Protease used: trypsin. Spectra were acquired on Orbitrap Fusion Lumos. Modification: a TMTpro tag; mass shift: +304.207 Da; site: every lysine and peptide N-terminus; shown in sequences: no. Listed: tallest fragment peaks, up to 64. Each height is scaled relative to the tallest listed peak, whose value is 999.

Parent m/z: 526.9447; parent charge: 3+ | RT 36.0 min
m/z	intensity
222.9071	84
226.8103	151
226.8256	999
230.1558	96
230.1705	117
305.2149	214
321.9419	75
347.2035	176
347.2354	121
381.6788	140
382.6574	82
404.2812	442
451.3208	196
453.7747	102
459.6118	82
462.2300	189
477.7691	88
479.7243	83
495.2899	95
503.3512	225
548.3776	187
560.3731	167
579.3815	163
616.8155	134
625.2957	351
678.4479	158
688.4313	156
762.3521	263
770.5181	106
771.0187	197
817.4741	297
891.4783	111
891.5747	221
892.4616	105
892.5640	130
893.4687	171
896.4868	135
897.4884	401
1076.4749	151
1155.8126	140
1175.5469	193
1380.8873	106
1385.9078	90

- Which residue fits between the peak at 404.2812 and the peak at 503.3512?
  The gap equals 99.0700 and corresponds to valine (V), which has a residue mass of 99.0684.

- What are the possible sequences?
  VVGQEHYDTAR (0.99)

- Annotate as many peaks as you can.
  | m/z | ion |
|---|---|
| 347.2035 | y3+ |
| 462.2300 | y4+ |
| 625.2957 | y5+ |
| 762.3521 | y6+ |
| 381.6788 | y6++ |
| 1076.4749 | y9+ |
| 1175.5469 | y10+ |
| 404.2812 | b1+ |
| 503.3512 | b2+ |
| 560.3731 | b3+ |
| 688.4313 | b4+ |
| 817.4741 | b5+ |
| 477.7691 | b6++ |
| 616.8155 | b8++ |
| 305.2149 | intact tag |

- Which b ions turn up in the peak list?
  b1, b2, b3, b4, b5, b6 and b8.